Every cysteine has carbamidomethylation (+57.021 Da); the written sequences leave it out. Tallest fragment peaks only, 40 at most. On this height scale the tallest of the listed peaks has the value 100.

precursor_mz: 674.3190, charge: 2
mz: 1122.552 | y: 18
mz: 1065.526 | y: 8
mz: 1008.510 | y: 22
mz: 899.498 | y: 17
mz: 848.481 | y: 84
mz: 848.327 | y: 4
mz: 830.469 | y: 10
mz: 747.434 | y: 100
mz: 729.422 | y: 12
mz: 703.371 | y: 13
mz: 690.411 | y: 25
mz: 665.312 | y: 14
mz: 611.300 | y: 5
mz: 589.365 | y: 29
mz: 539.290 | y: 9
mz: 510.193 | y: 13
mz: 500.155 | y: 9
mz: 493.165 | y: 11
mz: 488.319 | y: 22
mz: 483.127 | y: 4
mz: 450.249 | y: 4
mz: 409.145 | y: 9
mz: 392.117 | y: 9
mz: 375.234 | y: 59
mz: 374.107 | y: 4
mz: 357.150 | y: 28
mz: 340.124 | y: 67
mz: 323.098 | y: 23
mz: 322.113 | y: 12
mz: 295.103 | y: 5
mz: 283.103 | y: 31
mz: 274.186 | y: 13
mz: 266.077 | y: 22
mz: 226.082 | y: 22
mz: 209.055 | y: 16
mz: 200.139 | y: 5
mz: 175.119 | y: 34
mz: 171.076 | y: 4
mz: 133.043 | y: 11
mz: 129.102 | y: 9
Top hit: [Gln->pyro-Glu]-QNGGCTGTTITVR
Assignment confidence: secure, 99%
Modifications: cyclisation to pyroglutamate on the N-terminus
Monoisotopic mass: 1346.6249 Da
Intensity explained: 82%
Backbone bonds with an ion: 11 of 12
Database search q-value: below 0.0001
Protein: Alpha-amylase (NEZAVI_LOCUS2997, A0A9P0EBX9)
Protein positions: 439-451
Species: Nezara viridula
Stretches of unproven order: Q1-N2
Fragment matches: 175.119 -> y1, 274.186 -> y2, 375.234 -> y3, 488.319 -> y4, 589.365 -> y5, 690.411 -> y6, 747.434 -> y7, 848.481 -> y8, 1008.510 -> y9, 1065.526 -> y10, 1122.552 -> y11, 226.082 -> b2, 283.103 -> b3, 340.124 -> b4, 500.155 -> b5, 729.422 -> y7-H2O, 830.469 -> y8-H2O, 209.055 -> b2-NH3, 266.077 -> b3-NH3, 322.113 -> b4-H2O, 323.098 -> b4-NH3, 483.127 -> b5-NH3, 665.312 -> p-H2O²⁺, 133.043 -> imm C(cam)

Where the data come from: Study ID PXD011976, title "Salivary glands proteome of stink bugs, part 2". The sample comes from Nezara viridula. Recorded for this sample: material: salivary glands; sex and stage: mature female; extract: soluble protein extract, trypsin digest. Peptides were generated by digestion with trypsin. Analysis was carried out on Q Exactive Plus.